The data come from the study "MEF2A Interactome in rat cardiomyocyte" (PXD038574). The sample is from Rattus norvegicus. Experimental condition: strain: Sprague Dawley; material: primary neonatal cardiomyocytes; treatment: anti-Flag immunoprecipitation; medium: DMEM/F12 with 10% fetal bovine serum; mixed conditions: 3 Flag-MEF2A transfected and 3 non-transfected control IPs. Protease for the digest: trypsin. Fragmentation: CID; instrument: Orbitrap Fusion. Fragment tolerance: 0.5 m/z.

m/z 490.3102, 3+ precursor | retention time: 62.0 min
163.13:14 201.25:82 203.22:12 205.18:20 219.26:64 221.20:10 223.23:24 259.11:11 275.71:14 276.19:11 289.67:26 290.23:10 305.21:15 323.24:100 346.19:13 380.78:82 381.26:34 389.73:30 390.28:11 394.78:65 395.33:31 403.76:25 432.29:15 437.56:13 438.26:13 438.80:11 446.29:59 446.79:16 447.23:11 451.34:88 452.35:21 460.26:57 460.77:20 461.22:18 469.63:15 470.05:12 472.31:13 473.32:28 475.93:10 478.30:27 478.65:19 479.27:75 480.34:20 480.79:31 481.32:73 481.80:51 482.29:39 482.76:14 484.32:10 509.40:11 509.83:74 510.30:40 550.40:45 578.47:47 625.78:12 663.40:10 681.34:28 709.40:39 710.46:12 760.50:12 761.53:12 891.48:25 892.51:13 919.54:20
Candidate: [iTRAQ8plex]-TTAIVEVK[iTRAQ8plex]
Confidence: 98%
Chemical formula: C52[13C]14H117N15[15N]2O19 | Monoisotopic mass: 1467.9122 Da | Precursor mass error: -2.3 ppm | Bond coverage: 5 of 7 | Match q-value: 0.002 | From protein: Bridge-like lipid transfer protein family member 1 (Bltp1, F1LVK0) | Species: Rattus norvegicus | Stretches of unproven order: T1-T2, V5-E6
Fragment ions: b4²⁺ (346.19) | y4²⁺ (389.73) | y5²⁺ (446.29) | y1 (451.34) | y1 13C (452.35) | b6²⁺ (460.26) | a2 (479.27) | y6²⁺ (481.80) | b7²⁺ (509.83) | y2 (550.40) | b3 (578.47) | y5 (891.48) | y5 13C (892.51) | b6 (919.54)